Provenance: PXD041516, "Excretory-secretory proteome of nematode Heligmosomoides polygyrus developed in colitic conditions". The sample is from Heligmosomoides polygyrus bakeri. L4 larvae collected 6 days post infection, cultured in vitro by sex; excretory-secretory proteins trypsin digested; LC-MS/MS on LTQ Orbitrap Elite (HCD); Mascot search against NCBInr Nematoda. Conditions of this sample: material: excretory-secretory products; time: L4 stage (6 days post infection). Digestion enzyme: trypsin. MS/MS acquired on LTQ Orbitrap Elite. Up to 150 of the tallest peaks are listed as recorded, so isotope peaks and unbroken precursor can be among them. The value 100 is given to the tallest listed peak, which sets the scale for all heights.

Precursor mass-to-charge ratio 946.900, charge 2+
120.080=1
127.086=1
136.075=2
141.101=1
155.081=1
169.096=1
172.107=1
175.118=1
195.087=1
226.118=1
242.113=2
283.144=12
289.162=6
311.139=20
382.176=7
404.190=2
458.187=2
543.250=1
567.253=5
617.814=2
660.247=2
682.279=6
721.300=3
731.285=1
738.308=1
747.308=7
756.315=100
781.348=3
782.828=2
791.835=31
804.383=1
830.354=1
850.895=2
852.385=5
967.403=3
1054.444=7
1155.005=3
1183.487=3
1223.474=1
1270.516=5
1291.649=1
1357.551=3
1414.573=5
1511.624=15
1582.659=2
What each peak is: Imm-F at 120.080, PG-CO internal at 127.086, Imm-Y at 136.075, AP-CO internal at 141.101, PG internal at 155.081, AP internal at 169.096, y1 at 175.118, APG internal at 226.118, PGS internal at 242.113, a2 at 283.144, y3 at 289.162, b2 at 311.139, b3 at 382.176, y4 at 404.190, PGSSE internal at 458.187, y5 at 567.253, y6 at 682.279, y15-H2O++ at 747.308, y15++ at 756.315, y7 at 781.348, y16-H2O++ at 782.828, y16++ at 791.835, y8 at 852.385, y9 at 967.403, y10 at 1054.444, y11 at 1183.487, y12 at 1270.516, y13 at 1357.551, y14 at 1414.573, y15 at 1511.624, y16 at 1582.659
Rank 1: YFAPGSSESDAVDYDGGR
Confidence in the match: 99%
Other possibilities: -
Mods: none; Formula: C81H113N21O32; Monoisotopic mass: 1891.7861 Da; Explained intensity: 92%; Bond coverage: 15 of 17; Source protein: Protein disulfide-isomerase A6 homolog (HPBE_LOCUS20511, A0A183GE00); Residues: 268-285; Precursor neutral mass: 1891.785 Da; Order taken from the database: Y1-F2